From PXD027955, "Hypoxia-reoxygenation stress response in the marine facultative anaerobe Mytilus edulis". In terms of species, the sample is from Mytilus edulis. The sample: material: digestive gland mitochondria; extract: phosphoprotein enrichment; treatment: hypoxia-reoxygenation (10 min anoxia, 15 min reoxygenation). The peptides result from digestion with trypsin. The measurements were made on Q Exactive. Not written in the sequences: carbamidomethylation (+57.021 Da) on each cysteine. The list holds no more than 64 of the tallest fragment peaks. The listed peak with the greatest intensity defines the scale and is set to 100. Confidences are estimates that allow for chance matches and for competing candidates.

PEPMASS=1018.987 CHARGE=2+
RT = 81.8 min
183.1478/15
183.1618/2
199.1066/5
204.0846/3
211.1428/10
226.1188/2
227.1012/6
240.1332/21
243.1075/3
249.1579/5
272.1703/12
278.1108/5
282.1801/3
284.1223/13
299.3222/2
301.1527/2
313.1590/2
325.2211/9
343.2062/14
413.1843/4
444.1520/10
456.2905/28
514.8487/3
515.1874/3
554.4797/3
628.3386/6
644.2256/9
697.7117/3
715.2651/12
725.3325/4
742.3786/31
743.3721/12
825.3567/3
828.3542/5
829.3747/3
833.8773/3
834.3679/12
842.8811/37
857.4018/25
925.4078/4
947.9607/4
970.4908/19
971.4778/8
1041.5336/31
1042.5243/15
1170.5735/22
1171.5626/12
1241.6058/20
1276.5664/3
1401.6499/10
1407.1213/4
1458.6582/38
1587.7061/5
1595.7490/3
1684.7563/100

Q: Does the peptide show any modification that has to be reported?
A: Negative.

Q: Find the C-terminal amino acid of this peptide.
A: Residue: arginine (R).

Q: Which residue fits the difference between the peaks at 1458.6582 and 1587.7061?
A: A gap of 129.0479 fits glutamate (E), residue mass 129.0426.

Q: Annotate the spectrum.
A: 272.1703 y2 +PR | 343.2062 y3 +A | 456.2905 y4 +I | 628.3386 y6 +GD | 742.3786 y7 +N | 857.4018 y8 +D | 970.4908 y9 +I | 1041.5336 y10 +A | 1170.5735 y11 +E | 1241.6058 y12 +A | 1401.6499 y13 +C | 1458.6582 y14 +G | 1587.7061 y15 +E | 1684.7563 y16 +P | 842.8811 y16^2 | 947.9607 y18^2 +PL | 240.1332 b3 +AAP | 833.8773 y16-18^2 | 834.3679 y16-17^2 | 183.1478 internal-PL-28 | 199.1066 internal-PE-28 | 211.1428 internal-PL | 227.1012 internal-PE | 282.1801 internal-APL | 284.1223 internal-PEG | 444.1520 internal-PEGC | 515.1874 internal-PEGCA

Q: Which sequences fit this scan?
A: {"AAPLPEGCAEAIDNGDIAPR": "99%"}

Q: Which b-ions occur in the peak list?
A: b3.